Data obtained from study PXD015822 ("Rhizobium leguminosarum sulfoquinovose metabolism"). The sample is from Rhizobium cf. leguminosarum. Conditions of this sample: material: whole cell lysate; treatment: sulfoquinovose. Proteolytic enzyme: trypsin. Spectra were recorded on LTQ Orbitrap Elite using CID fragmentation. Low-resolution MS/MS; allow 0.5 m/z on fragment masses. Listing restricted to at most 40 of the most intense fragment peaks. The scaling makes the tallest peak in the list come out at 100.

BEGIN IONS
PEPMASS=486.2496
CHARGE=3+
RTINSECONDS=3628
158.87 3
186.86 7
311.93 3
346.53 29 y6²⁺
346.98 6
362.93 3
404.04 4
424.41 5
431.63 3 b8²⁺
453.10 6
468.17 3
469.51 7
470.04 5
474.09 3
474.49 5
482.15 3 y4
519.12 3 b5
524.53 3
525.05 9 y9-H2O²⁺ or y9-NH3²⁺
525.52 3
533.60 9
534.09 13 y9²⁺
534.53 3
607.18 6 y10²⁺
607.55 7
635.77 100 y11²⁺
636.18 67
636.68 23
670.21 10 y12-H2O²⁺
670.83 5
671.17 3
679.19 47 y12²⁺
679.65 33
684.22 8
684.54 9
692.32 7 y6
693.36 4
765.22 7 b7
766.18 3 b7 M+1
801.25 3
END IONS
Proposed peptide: VSGFQMDPLGIHR
Probability correct: 0.99
Chemical formula: C64H101N19O18S
Precursor mass error: -1.6 ppm
Cleavages seen: 8 of 12
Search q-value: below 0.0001
Order taken from the database: M6-D7, G10-R13